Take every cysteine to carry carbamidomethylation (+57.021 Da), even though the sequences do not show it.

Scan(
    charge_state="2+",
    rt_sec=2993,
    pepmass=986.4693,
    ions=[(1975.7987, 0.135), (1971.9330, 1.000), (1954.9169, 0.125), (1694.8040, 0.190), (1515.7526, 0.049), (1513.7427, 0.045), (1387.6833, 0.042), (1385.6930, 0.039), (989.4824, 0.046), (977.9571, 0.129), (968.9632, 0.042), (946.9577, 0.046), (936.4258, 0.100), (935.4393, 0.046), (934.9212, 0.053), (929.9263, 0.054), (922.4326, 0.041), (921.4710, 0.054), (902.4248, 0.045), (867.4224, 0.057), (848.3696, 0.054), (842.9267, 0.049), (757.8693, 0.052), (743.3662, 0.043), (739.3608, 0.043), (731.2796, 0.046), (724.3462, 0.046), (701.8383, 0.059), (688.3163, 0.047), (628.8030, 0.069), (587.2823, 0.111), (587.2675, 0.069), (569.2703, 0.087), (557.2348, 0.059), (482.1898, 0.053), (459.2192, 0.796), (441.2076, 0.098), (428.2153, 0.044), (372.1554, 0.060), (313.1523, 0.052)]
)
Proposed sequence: GLIVHQGTDDFTTQPTGNA (moderate)
Peak assignments:
- 1971.9330: precursor
- 459.2192: y5
- 1694.8040: b16-17
- 977.9571: precursor-17^2+
- 587.2823: y6
- 936.4258: y9
- 441.2076: y5-18
- 569.2703: y6-18
- 921.4710: b9
- 688.3163: y7
- 1513.7427: b14
- 428.2153: int TTQP
- 1385.6930: b13

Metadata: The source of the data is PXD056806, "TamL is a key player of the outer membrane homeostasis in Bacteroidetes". This sample is of Flavobacterium johnsoniae origin. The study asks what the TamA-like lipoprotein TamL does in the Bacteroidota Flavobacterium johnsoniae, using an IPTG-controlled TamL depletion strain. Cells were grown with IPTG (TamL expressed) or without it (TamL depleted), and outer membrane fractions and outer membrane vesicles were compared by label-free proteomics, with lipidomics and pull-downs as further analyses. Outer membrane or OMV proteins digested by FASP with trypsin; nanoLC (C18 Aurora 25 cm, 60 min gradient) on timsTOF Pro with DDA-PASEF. Sample details: medium: CYE medium. Enzyme: trypsin. Spectra from timsTOF Pro.